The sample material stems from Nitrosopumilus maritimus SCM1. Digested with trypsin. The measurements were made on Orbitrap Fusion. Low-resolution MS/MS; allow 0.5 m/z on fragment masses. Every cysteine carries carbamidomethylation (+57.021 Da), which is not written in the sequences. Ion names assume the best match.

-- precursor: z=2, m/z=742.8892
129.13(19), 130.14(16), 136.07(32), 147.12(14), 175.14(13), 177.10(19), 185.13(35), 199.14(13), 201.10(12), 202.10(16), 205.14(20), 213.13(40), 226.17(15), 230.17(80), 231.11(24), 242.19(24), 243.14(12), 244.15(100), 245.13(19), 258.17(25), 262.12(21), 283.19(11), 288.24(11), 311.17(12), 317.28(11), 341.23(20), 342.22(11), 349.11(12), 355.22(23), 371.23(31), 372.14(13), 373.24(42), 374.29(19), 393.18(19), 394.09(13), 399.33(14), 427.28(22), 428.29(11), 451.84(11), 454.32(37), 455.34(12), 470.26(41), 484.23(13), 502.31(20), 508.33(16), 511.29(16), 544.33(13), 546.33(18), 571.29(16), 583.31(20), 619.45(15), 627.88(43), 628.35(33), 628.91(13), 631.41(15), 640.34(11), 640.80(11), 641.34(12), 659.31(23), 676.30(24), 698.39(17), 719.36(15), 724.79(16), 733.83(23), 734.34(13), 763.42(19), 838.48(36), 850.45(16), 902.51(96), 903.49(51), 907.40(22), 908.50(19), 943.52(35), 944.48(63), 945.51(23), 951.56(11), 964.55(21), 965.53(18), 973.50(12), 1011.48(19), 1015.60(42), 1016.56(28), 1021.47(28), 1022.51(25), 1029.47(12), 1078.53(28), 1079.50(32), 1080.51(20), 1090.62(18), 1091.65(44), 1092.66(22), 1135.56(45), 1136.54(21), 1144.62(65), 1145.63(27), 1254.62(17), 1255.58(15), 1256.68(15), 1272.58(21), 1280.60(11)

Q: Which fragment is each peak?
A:
m/z 147.12: y1
m/z 244.15: y2
m/z 454.32: y4
m/z 698.39: y6
m/z 902.51: y8
m/z 451.84: y8++
m/z 1015.60: y9
m/z 508.33: y9++
m/z 1144.62: y10
m/z 1272.58: y11
m/z 213.13: b2
m/z 341.23: b3
m/z 470.26: b4
m/z 640.34: b6
m/z 129.13: y1-H2O
m/z 226.17: y2-H2O
m/z 1254.62: y11-H2O
m/z 185.13: a2
m/z 583.31: y5 or b5
m/z 733.83: parent-H2O++
m/z 455.34: y4 isotope
m/z 903.49: y8 isotope
m/z 1016.56: y9 isotope
m/z 1145.63: y10 isotope

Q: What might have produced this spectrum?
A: VLQEIGM(ox)DEPIPK
Certainty: 99%

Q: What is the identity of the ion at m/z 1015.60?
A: Assignment for m/z 1015.60: y9, i.e. the last 9 residues (IGMDEPIPK), charge 1+.

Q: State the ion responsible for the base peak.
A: m/z 244.15 is due to y2, that is, the last 2 residues (PK), charge 1+.

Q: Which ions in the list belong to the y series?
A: y1, y2, y4, y6, y8, y9, y10 and y11.